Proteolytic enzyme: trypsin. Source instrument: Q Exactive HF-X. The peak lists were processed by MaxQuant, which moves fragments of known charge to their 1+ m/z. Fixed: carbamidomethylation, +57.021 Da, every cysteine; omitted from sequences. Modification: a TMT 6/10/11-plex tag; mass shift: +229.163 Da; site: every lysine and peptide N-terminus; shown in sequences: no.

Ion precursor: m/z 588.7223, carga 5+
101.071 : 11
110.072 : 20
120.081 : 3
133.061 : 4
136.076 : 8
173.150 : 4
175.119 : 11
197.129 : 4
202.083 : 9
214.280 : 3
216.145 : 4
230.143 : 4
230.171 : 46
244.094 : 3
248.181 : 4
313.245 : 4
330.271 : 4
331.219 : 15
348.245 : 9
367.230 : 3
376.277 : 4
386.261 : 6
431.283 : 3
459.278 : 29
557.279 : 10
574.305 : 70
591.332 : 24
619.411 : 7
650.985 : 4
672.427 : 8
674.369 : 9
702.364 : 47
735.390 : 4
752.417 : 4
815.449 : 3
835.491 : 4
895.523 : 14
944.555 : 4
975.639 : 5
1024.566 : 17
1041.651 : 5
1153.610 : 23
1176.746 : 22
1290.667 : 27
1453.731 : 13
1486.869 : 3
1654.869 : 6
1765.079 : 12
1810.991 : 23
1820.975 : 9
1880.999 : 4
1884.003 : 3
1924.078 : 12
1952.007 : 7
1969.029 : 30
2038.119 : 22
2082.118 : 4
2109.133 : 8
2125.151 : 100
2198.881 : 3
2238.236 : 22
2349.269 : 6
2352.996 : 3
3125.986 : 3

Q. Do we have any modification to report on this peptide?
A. No, none.

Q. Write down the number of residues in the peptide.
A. 18 amino acid residues.

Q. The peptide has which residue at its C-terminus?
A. It is arginine (R).

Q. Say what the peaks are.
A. y1 = 175.119, y3 = 619.411, y5 = 895.523, y6 = 1024.566, y7 = 1153.610, y8 = 1290.667, y9 = 1453.731, y10 = 1810.991, y11 = 1924.078, y12 = 2038.119, y13 = 2125.151, y14 = 2238.236, b1 = 331.219, b2 = 459.278, b3 = 574.305, b4 = 702.364, b5 = 815.449, b9 = 1486.869, y15-NH3 = 2349.269, b3-NH3 = 557.279, a2 = 431.283, a4 = 674.369, internal SN = 202.083, internal QD = 244.094, internal SNIK = 672.427, immonium Q = 101.071, immonium H = 110.072, immonium F = 120.081, immonium Y = 136.076, intact tag = 230.171

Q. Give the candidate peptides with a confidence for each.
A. TQDQISNIKYHEEFEKSR
Confidence in the match: 0.99
Alternative assignments: none found